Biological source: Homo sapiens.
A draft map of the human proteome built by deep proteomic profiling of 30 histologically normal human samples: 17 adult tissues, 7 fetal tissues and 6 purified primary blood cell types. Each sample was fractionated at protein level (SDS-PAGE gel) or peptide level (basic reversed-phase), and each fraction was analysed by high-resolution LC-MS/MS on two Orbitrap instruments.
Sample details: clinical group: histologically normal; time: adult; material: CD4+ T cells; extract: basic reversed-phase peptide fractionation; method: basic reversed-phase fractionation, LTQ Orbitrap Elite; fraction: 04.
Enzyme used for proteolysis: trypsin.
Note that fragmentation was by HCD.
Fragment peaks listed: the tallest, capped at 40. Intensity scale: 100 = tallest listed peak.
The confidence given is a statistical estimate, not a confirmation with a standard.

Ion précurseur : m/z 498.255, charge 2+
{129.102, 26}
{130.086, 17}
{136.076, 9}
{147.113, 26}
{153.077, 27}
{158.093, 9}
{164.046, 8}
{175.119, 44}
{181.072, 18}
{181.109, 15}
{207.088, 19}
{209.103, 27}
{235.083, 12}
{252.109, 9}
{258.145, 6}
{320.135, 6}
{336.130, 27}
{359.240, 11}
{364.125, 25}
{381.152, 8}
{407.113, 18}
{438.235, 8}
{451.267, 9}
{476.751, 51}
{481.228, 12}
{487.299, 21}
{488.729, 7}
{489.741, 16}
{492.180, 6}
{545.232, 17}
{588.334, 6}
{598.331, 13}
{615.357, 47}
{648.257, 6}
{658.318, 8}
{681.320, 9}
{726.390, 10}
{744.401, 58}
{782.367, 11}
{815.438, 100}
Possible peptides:
- (+43.01)-HAEQQALR [almost certain]
Modified residues: carbamylation on the N-terminus
Chemical formula: C40H66N16O14
Monoisotopic mass: 994.4944 Da
Explained intensity: 51%
Backbone bonds with an ion: 6 of 7
Species: Homo sapiens
Observed mass: 994.495 Da
Residues whose order the peaks leave open: A6-L7
Ion assignments:
mz,ion
153.077,a1
158.093,y1-17
175.119,y1
181.072,b1
252.109,b2
359.240,y3
381.152,b3
487.299,y4
489.741,precursor-17^2
492.180,b4-17
598.331,y5-17
615.357,y5
726.390,y6-18
744.401,y6
815.438,y7